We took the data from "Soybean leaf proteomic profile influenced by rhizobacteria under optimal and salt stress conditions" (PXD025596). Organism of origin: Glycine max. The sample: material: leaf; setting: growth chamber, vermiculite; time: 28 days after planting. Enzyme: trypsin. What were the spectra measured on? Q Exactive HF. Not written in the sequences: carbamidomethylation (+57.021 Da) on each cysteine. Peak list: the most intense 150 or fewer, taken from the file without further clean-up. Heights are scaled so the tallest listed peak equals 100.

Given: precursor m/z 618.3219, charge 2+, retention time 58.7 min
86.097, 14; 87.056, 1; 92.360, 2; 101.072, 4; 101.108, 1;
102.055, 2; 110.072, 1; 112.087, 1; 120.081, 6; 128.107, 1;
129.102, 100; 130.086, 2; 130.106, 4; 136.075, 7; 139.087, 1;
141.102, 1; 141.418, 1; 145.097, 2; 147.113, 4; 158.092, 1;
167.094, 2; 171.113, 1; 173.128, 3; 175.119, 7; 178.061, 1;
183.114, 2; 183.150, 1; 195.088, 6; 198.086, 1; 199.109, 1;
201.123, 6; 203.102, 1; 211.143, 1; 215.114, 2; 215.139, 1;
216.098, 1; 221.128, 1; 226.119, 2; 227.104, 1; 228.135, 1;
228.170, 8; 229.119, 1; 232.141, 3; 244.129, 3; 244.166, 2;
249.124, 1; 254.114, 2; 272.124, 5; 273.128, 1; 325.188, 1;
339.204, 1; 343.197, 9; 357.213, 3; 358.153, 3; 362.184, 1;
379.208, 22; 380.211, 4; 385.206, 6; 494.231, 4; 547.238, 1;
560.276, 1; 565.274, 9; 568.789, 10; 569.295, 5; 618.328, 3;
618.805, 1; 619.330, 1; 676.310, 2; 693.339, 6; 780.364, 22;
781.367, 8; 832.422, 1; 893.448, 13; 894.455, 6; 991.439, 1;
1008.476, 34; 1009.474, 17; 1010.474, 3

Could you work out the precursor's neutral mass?
The expression (m/z − 1.00728) × 2 evaluates to 1234.629 Da.

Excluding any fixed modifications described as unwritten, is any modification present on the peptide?
No, there is none to report.

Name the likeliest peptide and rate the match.
* VKDLSQADFGR | 99%

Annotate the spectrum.
- imm(L/I), 86.097
- imm(Q), 101.072
- imm(K), 101.108
- imm(R-NH3), 112.087
- imm(F), 120.081
- y1-NH3, 158.092
- internal LS-CO, 173.128
- y1, 175.119
- internal LS-H2O, 183.114
- internal SQ-H2O, 198.086
- internal LS, 201.123
- b2-NH3, 211.143
- y2-NH3, 215.114
- internal SQ, 216.098
- b2, 228.170
- internal DL, 229.119
- y2, 232.141
- internal KD, 244.129
- b3-H2O, 325.188
- b3, 343.197
- internal KDL, 357.213
- y3-NH3, 362.184
- y3, 379.208
- y3 M+1, 380.211
- y4, 494.231
- y10-NH3^2, 560.276
- y5, 565.274
- y10^2, 568.789
- y10^2 M+1, 569.295
- y6-NH3, 676.310
- y6, 693.339
- y7, 780.364
- y7 M+1, 781.367
- y8, 893.448
- y8 M+1, 894.455
- y9, 1008.476
- y9 M+1, 1009.474
- y9 M+2, 1010.474

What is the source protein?
Adenosylhomocysteinase (LOC100815953, I1K3S4), residues 16 to 26 (other genes whose proteins hold it: 2).

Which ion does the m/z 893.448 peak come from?
The peak at m/z 893.448 belongs to y8, i.e. the last 8 residues (LSQADFGR), charge 1+.

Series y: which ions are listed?
y1, y2, y3, y4, y5, y6, y7, y8, y9 and y10.

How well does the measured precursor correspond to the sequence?
Taking 618.3226 as the calculated m/z, the error equals -1.1 ppm.